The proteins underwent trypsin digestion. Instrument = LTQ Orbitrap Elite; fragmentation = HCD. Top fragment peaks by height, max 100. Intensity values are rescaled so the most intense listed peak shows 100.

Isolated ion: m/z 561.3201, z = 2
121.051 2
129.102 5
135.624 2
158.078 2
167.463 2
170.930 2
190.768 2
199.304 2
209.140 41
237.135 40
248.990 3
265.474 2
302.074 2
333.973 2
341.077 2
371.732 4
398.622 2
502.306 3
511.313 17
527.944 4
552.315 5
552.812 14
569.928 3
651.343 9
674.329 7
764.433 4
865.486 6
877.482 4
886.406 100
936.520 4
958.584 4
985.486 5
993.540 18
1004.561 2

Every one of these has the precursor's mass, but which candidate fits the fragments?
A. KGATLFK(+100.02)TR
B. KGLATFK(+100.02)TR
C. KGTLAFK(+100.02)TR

A
Match counts for b and y ions: 5 for A, 3 for B and 3 for C.

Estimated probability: 0.99
Assigned peaks:
y4 651.343
y5 764.433
y6 865.486
y7 936.520
y8 993.540
precursor-H2O^2 552.315
precursor-NH3^2 552.812